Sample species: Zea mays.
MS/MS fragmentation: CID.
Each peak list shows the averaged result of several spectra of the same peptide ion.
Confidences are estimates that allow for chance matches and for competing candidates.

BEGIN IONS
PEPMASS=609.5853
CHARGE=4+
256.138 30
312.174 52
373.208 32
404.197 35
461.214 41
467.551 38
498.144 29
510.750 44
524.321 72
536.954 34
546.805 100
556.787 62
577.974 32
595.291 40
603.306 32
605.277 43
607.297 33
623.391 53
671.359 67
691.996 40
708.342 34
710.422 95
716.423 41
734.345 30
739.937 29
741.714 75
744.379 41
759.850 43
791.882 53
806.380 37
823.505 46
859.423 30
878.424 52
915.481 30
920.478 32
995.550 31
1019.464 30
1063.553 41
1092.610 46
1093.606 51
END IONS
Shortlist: {"VLPDPSTVHFHLPGDLSVLVHR": "probable"}
Explained intensity: 37%
Peak assignments: 312.17 = y2 | 524.32 = y4 | 546.81 = y10++ | 623.39 = y5 | 710.42 = y6 | 741.71 = y20+++ | 823.51 = y7 | 995.55 = y9 | 1063.55 = y19++ | 1092.61 = y10 | 1093.61 = y10 iso1